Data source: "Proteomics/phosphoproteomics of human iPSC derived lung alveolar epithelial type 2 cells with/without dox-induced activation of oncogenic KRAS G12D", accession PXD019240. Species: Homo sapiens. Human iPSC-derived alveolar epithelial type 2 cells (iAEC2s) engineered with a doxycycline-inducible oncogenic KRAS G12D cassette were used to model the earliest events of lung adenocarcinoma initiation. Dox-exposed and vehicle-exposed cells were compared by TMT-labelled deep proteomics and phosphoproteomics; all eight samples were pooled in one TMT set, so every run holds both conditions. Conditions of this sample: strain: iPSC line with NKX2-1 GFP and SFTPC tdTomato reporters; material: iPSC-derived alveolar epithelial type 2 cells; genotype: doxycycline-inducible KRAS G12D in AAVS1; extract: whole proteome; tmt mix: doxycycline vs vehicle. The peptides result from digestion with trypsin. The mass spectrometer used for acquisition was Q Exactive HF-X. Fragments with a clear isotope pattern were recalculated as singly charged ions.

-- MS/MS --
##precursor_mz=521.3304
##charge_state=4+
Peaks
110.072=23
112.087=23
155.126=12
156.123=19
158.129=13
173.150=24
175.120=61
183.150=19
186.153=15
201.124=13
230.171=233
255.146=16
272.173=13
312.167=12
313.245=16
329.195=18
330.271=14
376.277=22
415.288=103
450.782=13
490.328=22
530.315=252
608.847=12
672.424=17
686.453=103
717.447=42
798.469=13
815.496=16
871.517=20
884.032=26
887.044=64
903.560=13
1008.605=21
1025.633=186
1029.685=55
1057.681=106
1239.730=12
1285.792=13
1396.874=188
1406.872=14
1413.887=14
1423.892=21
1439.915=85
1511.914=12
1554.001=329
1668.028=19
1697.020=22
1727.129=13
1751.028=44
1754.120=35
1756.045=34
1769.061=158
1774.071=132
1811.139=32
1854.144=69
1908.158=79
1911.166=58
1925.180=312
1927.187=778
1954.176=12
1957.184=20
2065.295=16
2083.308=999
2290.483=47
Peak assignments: 112.087 [immonium R-NH3], 175.120 [y1], 230.171 [tag ion], 255.146 [y2-NH3], 272.173 [y2], 312.167 [y3-NH3], 329.195 [y3], 415.288 [b2], 530.315 [b3], 686.453 [y4], 798.469 [y5-NH3], 815.496 [y5], 1008.605 [y7-NH3], 1025.633 [y7], 1029.685 [a6], 1057.681 [b6], 1439.915 [y9], 1668.028 [y11], 1754.120 [b10], 1811.139 [b11]
Best candidate: GK(tmt)DIGK(tmt)PIEK(tmt)GPR - 99%
Modifications: a TMT 6/10/11-plex tag on K2, a TMT 6/10/11-plex tag on K6 and a TMT 6/10/11-plex tag on K10; Precursor error: -0.2 ppm; Matched intensity: 27%; Backbone bonds with an ion: 9 of 12; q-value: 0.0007; Protein match: Endothelial differentiation-related factor 1 (EDF1, O60869); Location: 134-146; Observed mass: 2081.292 Da; Order not shown by the fragments: G1-K2, G5-K6, P7-I8